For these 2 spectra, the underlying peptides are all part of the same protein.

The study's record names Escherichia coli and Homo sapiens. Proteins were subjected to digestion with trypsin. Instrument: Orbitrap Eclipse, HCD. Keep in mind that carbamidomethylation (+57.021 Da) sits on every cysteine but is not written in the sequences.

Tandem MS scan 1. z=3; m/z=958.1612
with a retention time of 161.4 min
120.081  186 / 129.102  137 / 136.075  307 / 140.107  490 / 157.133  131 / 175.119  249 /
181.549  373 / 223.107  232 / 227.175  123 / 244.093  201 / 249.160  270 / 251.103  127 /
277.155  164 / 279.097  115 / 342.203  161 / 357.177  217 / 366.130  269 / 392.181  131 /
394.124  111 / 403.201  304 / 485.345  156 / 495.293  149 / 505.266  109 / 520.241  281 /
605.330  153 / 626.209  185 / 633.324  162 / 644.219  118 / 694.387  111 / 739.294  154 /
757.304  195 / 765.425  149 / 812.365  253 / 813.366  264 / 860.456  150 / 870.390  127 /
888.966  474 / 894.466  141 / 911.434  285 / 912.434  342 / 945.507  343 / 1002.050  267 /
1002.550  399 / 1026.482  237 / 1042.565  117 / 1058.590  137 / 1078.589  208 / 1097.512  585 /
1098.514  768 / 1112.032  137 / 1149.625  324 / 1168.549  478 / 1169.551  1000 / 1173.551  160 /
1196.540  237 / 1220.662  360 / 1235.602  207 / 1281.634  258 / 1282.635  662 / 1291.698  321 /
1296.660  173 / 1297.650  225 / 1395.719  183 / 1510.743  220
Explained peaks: 495.293 -> y4, 694.387 -> y6 +AQ, 765.425 -> y7 +A, 894.466 -> y8 +E, 1078.589 -> y9 +K[Propionyl], 1149.625 -> y10 +A, 1220.662 -> y11 +A, 1291.698 -> y12 +A, 860.456 -> y18(2+), 888.966 -> y19(2+) +G, 945.507 -> y20(2+) +I, 1002.050 -> y21(2+) +I, 1058.590 -> y22(2+) +I, 251.103 -> b2 +SY, 366.130 -> b3 +D, 644.219 -> b5 +YD, 757.304 -> b6 +L, 870.390 -> b7 +I, 129.102 -> y1-H2O, 626.209 -> b5-H2O, 739.294 -> b6-H2O, 223.107 -> a2, 342.203 -> int DLI, 392.181 -> int YDL, 394.124 -> int DYD, 505.266 -> int YDLI, 136.075 -> imm Y, 1002.550 -> y21(2+) isotope
Putative IDs:
1. SYDYDLIIIGGGSGGLAAAK[Propionyl]EAAQYGKK (90%)

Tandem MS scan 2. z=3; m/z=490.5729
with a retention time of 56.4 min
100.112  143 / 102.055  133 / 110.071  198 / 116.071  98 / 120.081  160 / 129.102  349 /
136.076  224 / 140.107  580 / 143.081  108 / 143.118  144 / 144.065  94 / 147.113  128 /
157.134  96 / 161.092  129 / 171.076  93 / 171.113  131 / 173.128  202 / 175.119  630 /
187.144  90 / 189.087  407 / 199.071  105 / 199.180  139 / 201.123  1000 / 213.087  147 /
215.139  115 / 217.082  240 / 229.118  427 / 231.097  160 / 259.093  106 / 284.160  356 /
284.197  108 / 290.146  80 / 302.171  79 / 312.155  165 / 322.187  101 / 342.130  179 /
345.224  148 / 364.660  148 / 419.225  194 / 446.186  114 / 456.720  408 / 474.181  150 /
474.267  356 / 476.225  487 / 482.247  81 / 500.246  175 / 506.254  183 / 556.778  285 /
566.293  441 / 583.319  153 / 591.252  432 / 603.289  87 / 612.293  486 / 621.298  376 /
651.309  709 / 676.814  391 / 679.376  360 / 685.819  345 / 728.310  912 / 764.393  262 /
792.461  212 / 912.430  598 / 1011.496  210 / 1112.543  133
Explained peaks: 175.119 -> y1 +R, 290.146 -> y2 +D, 476.225 -> y3 +W, 591.252 -> y4 +D, 728.310 -> y5 +H, 364.660 -> y5(2+), 912.430 -> y6 +K[Propionyl], 456.720 -> y6(2+), 1011.496 -> y7 +V, 506.254 -> y7(2+), 1112.543 -> y8 +T, 556.778 -> y8(2+), 621.298 -> y9(2+) +E, 685.819 -> y10(2+) +E, 229.118 -> b2 +VE, 612.293 -> y9-H2O(2+), 676.814 -> y10-H2O(2+), 201.123 -> a2, 213.087 -> int ET-H2O, 231.097 -> int ET, 259.093 -> int EE, 284.197 -> int VK[Propionyl], 322.187 -> int K[Propionyl]H, 102.055 -> imm E, 110.071 -> imm H
Putative IDs:
1. VEETVK[Propionyl]HDWDR (90%)

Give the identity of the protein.
Thioredoxin reductase 1, cytoplasmic (TXNRD1, Q16881, Homo sapiens).

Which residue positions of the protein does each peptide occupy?
SYDYDLIIIGGGSGGLAAAKEAAQYGKK (160-187), VEETVKHDWDR (240-250).

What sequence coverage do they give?
They account for 39 of the protein's 649 residues (6%).